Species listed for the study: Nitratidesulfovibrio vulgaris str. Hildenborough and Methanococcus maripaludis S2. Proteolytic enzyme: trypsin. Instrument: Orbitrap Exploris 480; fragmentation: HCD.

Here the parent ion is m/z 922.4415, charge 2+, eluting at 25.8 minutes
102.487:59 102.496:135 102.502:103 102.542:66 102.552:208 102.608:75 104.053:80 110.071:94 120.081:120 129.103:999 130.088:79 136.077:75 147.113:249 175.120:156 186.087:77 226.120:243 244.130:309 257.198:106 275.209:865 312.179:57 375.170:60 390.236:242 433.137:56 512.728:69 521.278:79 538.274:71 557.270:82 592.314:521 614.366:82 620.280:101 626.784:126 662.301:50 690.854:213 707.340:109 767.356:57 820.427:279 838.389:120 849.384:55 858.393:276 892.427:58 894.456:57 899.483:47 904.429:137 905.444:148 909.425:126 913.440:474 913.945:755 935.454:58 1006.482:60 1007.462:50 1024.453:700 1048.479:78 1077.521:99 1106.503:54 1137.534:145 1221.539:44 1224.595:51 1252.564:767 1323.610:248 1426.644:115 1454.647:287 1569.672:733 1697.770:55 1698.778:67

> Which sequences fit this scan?
ANYDRFAADIDAMDKK (prob. 99%)

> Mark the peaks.
104.053 imm(M), 120.081 imm(F), 129.103 y1-H2O, 130.088 y1-NH3, 136.077 imm(Y), 147.113 y1, 186.087 b2, 244.130 int. DK, 257.198 y2-H2O, 275.209 y2, 375.170 int. MDK, 390.236 y3, 433.137 int. DAMD, 512.728 b9^2+, 521.278 y4, 592.314 y5, 620.280 b5, 626.784 b11^2+, 662.301 b12^2+, 690.854 y12^2+, 707.340 y6, 767.356 b6, 820.427 y7, 838.389 b7, 849.384 b15^2+, 909.425 b8, 913.440 precursor-H2O^2+, 913.945 precursor-H2O^2+ M+1, 935.454 y8, 1006.482 y9, 1024.453 b9, 1077.521 y10, 1137.534 b10, 1224.595 y11, 1252.564 b11, 1323.610 b12, 1426.644 a13, 1454.647 b13, 1569.672 b14, 1697.770 b15, 1698.778 b15 M+1

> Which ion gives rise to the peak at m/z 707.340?
The peak at m/z 707.340 comes from y6, that is, the last 6 residues (DAMDKK), charge 1+.

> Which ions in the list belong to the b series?
b2, b5, b6, b7, b8, b9, b10, b11, b12, b13, b14 and b15.